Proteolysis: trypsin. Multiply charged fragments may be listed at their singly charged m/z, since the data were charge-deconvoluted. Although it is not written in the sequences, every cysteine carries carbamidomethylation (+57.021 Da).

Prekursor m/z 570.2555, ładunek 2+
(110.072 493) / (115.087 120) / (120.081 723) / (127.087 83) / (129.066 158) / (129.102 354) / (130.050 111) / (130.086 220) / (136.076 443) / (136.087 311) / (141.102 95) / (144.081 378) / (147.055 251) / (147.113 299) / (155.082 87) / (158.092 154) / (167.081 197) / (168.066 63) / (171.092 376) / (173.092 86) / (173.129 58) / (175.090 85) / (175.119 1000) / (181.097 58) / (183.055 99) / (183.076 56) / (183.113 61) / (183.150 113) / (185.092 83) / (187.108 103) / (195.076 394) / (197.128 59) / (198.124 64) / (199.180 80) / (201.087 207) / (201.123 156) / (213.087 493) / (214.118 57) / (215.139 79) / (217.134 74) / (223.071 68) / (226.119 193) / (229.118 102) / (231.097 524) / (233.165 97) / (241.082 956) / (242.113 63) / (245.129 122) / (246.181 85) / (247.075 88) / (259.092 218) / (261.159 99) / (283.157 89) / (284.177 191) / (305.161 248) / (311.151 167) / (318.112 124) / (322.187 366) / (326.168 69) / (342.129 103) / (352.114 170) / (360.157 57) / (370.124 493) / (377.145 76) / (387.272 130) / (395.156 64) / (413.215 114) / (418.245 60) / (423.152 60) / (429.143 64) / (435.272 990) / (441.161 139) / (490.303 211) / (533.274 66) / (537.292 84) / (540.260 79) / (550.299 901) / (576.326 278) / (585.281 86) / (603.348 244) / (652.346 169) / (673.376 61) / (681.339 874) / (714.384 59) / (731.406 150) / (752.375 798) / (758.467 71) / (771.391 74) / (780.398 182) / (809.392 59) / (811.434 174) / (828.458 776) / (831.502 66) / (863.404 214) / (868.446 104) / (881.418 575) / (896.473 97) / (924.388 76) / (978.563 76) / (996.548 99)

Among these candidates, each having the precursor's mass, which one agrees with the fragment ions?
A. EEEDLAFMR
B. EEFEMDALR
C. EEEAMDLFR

Answer: C
Compare the matched b and y ions: 4 for A, 3 for B and 8 for C.

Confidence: confident, 99%
Peak identities: y1 (175.119) | y2 (322.187) | y3 (435.272) | y4 (550.299) | y5 (681.339) | y6 (752.375) | y7 (881.418) | b2 (259.092) | y1-NH3 (158.092) | y2-NH3 (305.161) | y3-NH3 (418.245) | y4-NH3 (533.274) | y7-H2O (863.404) | b2-H2O (241.082) | b3-H2O (370.124) | b4-H2O (441.161) | a2 (231.097) | int. EA-CO (173.092) | int. EA-H2O (183.076) | int. EA (201.087) | int. DL-CO (201.123) | int. DL (229.118) | int. LF-CO (233.165) | int. MD (247.075) | int. LF (261.159) | int. AMD (318.112) | int. MDL (360.157) | immonium F (120.081)